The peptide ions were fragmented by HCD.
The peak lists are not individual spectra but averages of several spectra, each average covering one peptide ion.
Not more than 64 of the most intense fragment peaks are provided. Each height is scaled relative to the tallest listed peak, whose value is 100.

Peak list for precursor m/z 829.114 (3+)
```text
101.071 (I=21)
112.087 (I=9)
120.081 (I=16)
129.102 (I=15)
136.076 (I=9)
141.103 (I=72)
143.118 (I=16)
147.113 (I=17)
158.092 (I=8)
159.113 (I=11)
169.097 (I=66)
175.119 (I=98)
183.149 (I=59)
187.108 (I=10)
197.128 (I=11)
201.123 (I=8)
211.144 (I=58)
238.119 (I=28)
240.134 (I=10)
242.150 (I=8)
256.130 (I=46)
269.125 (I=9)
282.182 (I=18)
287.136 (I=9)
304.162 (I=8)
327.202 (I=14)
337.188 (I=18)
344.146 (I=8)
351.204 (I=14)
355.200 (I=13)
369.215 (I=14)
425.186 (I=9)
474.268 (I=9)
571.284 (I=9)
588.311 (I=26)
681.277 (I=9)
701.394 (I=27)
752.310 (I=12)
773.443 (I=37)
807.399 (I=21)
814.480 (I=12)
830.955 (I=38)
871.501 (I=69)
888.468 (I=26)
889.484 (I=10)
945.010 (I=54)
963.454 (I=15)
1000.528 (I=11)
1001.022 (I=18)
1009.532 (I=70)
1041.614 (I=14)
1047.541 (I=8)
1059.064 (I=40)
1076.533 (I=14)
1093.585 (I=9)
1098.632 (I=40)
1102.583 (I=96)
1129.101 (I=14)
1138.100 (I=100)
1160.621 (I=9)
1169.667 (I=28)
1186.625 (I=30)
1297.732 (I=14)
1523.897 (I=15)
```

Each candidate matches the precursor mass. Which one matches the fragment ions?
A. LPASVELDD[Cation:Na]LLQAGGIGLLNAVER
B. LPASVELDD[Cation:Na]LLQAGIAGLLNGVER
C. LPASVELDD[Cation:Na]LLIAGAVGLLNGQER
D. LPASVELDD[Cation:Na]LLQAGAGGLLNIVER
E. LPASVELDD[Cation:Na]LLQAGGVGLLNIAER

A, LPASVELDD[Cation:Na]LLQAGGIGLLNAVER.

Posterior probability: 0.99
Peak labels: {"101.071": "Imm-Q", "112.087": "Imm-R-NH3", "141.103": "internal-PA-CO", "158.092": "y1-NH3", "159.113": "internal-SV-CO", "169.097": "internal-PA", "175.119": "y1", "183.149": "a2", "187.108": "internal-SV", "211.144": "b2", "238.119": "internal-PAS-H2O", "242.150": "internal-LQ", "256.130": "internal-PAS", "282.182": "b3", "287.136": "y2-NH3", "304.162": "y2", "351.204": "y6++", "355.200": "internal-PASV", "369.215": "b4", "474.268": "y4", "571.284": "y5-NH3", "588.311": "y5", "701.394": "y6", "814.480": "y7", "830.955": "y16++", "871.501": "y8", "888.468": "y17++", "945.010": "y18++", "1000.528": "y19-H2O++", "1001.022": "y19-NH3++", "1009.532": "y19++", "1041.614": "y10", "1059.064": "y20++", "1093.585": "y21-H2O++", "1098.632": "y11", "1102.583": "y21++", "1129.101": "y22-H2O++", "1138.100": "y22++", "1169.667": "y12", "1186.625": "y23++", "1297.732": "y13", "1523.897": "y15"}